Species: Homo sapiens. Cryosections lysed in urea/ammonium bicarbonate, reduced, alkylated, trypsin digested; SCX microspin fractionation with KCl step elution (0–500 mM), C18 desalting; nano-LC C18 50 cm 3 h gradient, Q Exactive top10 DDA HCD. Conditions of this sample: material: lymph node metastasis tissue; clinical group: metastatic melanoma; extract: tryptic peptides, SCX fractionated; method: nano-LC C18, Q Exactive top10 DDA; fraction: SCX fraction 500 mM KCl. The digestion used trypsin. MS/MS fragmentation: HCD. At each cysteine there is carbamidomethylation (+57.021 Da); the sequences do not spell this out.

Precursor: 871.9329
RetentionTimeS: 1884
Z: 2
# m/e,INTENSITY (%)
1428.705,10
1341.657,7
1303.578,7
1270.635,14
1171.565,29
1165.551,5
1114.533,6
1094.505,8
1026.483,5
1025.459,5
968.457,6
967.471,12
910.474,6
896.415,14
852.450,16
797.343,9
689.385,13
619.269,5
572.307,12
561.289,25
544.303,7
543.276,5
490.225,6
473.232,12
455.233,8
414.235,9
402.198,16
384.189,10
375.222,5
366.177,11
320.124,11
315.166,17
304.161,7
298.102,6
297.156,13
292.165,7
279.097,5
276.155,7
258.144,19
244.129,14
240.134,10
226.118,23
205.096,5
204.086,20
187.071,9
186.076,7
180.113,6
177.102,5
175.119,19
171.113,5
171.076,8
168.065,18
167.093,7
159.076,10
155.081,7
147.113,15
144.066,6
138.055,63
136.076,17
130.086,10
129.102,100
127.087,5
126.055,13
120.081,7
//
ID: ADKSAVGFDYKGEVEK
Reliability: 0.99
Close rivals: nothing close
Modified residues: none
Formula: C77H119N19O27
Mass error: -0.6 ppm
Backbone bonds with an ion: 13 of 15
Organism: Homo sapiens
Order not shown by the fragments: A1-D2, G12-E13
Matched peaks:
129.102  y1-H2O
1171.565  y10
561.289  y5
258.144  y2-H2O
136.076  Y immonium
315.166  b3
852.450  y7
402.198  b4
147.113  y1
244.129  int. DK
1270.635  y11
689.385  y6
297.156  b3-H2O
473.232  b5
572.307  b6
967.471  y8
320.124  int. GFD
130.086  y1-NH3
1428.705  y13
384.189  b4-H2O
159.076  a2
187.071  b2
414.235  int. KGEV
455.233  b5-H2O
120.081  F immonium
292.165  int. YK
1341.657  y12
276.155  y2
1114.533  y9
543.276  y5-H2O
279.097  int. DY
1165.551  b11-NH3
171.113  int. AV
205.096  int. GF
375.222  y3
177.102  int. GF-CO